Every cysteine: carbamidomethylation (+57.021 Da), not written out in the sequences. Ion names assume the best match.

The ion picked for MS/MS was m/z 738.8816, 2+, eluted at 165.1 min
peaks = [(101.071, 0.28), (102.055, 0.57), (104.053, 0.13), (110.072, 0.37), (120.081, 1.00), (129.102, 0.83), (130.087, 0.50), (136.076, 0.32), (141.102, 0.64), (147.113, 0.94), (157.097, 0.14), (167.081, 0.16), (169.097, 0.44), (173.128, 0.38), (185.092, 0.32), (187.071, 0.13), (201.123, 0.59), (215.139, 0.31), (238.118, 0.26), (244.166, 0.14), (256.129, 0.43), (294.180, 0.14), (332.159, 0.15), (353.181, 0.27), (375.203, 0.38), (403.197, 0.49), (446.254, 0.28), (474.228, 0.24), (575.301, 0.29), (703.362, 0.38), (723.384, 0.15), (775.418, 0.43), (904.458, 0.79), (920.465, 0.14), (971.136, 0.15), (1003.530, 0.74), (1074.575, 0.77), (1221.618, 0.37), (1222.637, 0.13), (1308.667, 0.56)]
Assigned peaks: 147.11 y1 +K | 446.25 y4 +DAL | 575.30 y5 +E | 775.42 y7 +SI | 904.46 y8 +E | 1003.53 y9 +V | 1074.58 y10 +A | 1308.67 y12 +SF | 703.36 y13^2+ +P | 169.10 b2 +AP | 256.13 b3 +S | 403.20 b4 +F | 474.23 b5 +A | 129.10 y1-H2O | 130.09 y1-NH3 | 238.12 b3-H2O | 141.10 a2 | 375.20 a4 | 157.10 int(PS-CO) | 167.08 int(PS-H2O) | 173.13 int(SI-CO) | 185.09 int(PS) | 187.07 int(DA) | 201.12 int(SI) | 332.16 int(PSF) | 102.06 imm(E) | 120.08 imm(F)
Possible peptides:
  APSFAVESIEDALK (prob. 99%)
Modified residues: none
Chemical formula: C66H105N15O23
Error: -1.4 ppm
Share of listed intensity explained: 82%
Protein match: Carbamoyl-phosphate synthase [ammonia], mitochondrial (CPS1, P31327)
Protein positions: 562-575
Measured neutral mass: 1475.749 Da
Stretches of unproven order: S8-I9, D11-L13

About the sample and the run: The sample derives from Homo sapiens. Conditions of this sample: method: Q Exactive, LC-MS/MS. Precursors were fragmented using HCD.